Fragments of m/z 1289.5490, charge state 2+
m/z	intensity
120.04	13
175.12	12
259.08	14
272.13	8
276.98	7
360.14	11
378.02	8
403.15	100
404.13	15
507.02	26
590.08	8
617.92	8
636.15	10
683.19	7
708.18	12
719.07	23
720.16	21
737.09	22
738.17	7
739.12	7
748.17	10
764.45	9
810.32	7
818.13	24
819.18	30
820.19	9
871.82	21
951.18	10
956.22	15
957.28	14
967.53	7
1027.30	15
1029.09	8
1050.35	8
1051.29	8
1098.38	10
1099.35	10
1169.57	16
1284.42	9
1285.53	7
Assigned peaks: immonium F 120.04 | y1 175.12 | b3 378.02 | y3 403.15 | y3 M+1 404.13 | b4 507.02 | b5-H2O 617.92 | b5 636.15 | y13^2+ 708.18 | b6-H2O 719.07 | b6 737.09 | b6 M+1 738.17 | y6 748.17 | b7-H2O 818.13 | y7 819.18 | y7 M+1 820.19 | y16^2+ 871.82 | b8 951.18 | y8 956.22 | y9 1027.30 | b9 1050.35 | y10 1098.38 | y11 1169.57 | y12 1284.42 | y12 M+1 1285.53
Putative IDs:
1) C[+39.9949]SFEETVDVLMDAAAHAETDPMR | more likely than not, 70%
Observed mass: 2577.083 Da

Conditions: Species listed for the study: Drosophila melanogaster and Homo sapiens. The protein sample was treated with trypsin for digestion. Spectra from Orbitrap Fusion. Expect fragment mass errors of up to 0.5 m/z.